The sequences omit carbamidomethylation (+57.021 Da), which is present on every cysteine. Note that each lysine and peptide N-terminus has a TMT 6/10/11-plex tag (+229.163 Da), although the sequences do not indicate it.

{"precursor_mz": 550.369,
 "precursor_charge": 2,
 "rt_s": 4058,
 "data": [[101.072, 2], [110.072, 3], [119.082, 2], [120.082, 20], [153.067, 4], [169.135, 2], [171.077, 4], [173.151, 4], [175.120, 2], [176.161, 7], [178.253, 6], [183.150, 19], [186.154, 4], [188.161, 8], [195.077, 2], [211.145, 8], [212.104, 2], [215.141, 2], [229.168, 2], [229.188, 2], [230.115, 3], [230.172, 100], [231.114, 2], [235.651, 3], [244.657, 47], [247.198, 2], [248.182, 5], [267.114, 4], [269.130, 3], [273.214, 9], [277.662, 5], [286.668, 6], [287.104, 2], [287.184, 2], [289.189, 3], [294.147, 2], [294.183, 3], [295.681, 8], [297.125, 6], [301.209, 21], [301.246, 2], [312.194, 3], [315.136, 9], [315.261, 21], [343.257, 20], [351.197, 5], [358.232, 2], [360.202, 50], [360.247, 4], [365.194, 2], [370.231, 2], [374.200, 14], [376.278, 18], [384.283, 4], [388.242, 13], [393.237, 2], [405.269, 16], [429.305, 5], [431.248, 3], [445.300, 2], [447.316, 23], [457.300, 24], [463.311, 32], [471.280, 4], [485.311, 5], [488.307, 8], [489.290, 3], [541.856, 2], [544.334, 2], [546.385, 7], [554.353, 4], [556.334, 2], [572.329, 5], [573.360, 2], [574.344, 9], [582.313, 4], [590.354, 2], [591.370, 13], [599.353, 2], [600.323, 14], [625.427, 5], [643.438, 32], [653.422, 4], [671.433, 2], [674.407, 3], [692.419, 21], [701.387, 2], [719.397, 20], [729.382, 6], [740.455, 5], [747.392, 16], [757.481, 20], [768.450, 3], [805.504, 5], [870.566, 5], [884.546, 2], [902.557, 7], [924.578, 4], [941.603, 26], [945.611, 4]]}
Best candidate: AGVPVAK - 0.99
Theoretical neutral mass: 1098.7167 Da
Bond coverage: 6 of 6
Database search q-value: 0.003
Organism: Desulfitobacterium hafniense
Residues whose order the peaks leave open: none
Labelled peaks:
whole tag 230.172
y4 643.438
b3 457.300
y2 447.316
b1 301.209
y1 376.278
a1 273.214
y3 546.385
a3 429.305
y4-H2O 625.427
b4 554.353
b5 653.422
prec-NH3++ 541.856
b2 358.232

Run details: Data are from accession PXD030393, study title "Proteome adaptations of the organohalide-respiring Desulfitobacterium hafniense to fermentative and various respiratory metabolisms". Source species: Desulfitobacterium hafniense DCB-2. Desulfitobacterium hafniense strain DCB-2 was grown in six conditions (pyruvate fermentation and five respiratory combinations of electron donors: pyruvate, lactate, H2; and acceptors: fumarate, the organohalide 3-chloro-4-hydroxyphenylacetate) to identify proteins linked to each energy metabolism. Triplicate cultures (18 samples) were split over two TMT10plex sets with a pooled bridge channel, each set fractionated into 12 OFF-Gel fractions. Sample details: strain: DCB-2; material: cells; extract: OFF-Gel peptide fraction; fraction: 12. The digest was prepared with trypsin. The measurements used Orbitrap Fusion Lumos as the mass spectrometer and HCD for fragmentation.